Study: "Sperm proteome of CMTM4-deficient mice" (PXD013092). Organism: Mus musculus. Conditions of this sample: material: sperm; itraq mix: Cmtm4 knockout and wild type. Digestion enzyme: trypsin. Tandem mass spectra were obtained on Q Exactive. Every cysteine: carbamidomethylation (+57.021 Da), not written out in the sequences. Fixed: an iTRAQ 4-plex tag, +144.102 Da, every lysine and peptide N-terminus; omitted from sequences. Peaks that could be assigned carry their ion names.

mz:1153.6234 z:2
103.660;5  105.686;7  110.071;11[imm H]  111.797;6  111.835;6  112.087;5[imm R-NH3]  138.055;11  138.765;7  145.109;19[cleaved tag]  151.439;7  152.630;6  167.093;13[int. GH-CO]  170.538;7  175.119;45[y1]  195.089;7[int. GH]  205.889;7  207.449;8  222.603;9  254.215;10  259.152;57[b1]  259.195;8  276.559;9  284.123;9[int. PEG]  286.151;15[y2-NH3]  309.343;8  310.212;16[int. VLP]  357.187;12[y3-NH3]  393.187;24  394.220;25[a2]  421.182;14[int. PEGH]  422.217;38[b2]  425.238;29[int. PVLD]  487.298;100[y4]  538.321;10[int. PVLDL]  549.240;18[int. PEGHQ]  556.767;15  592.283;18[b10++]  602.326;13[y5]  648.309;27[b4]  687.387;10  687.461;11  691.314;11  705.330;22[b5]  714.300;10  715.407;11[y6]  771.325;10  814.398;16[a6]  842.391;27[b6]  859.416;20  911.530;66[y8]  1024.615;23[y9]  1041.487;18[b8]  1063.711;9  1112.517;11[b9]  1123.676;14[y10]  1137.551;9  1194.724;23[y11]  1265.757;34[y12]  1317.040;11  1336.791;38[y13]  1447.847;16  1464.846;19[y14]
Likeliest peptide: NYPEGHQAAAVLPVLDLAQR
Match probability: 0.99
PTMs: only the fixed ones
Chemical formula: C100[13C]3H164N29[15N]O30
Theoretical neutral mass: 2305.2301 Da
Precursor mass error: +0.9 ppm
Explained intensity: 75%
Bond coverage: 15 of 19
Protein's organism: Mus musculus
Precursor neutral mass: 2305.232 Da
Order not shown by the fragments: P3-E4, P13-V14, L17-Q19